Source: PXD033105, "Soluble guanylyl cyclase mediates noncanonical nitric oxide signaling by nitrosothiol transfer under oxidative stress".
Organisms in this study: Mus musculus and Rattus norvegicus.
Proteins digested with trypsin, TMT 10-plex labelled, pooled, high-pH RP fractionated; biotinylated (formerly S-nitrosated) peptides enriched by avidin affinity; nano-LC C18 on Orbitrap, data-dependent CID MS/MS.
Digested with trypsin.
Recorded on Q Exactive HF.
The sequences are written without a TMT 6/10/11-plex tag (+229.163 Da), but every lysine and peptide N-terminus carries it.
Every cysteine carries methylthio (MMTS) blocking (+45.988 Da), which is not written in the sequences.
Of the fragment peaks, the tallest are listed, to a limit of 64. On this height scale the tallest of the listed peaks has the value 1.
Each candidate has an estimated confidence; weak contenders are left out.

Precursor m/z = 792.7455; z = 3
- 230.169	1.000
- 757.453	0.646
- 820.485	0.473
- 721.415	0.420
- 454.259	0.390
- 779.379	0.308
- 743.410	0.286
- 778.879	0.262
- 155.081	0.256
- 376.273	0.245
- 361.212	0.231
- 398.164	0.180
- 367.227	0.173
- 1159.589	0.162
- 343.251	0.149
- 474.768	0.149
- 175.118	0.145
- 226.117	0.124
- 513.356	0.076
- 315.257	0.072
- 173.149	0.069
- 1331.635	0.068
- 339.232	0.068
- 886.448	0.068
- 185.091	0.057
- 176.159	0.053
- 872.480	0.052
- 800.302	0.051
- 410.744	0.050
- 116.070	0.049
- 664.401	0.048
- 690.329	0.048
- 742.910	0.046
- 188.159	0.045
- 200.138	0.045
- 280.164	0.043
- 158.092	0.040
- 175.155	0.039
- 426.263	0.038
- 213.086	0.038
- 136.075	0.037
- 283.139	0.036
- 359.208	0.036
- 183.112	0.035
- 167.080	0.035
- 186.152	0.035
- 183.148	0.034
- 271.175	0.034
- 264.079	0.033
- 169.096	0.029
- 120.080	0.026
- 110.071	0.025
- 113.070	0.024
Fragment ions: {"110.071": "immonium H", "155.081": "internal PG", "158.092": "y1-NH3", "167.080": "internal SP-H2O", "175.118": "y1", "185.091": "internal SP", "213.086": "internal DP", "226.117": "internal PGA", "230.169": "whole tag", "271.175": "y2-NH3", "283.139": "internal PGAG", "339.232": "a1", "361.212": "b5(2+)", "367.227": "b1", "398.164": "internal PGAGD", "410.744": "b6(2+)", "426.263": "a2", "454.259": "b2", "664.401": "b4", "721.415": "b5", "757.453": "y7", "778.879": "y16(2+)", "779.379": "y16(2+) M+1", "820.485": "b6", "872.480": "y8", "1159.589": "y11", "1331.635": "y13"}
Assignment: HSPLGVPGAGDGTEDPSLTALR
Confidence in the match: strong, 90%
Competing matches: none found
Chemical formula: C99[13C]4H167N28[15N]O35; Explained intensity: 75%; Bonds covered: 10 of 21; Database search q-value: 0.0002; From protein: Palmdelphin (Palmd, Q4KM62); Residues: 519-540; Neutral mass: 2375.215 Da; Order taken from the database: P3-L4, P7-A9, G10-D11, G12-E14, P16-L21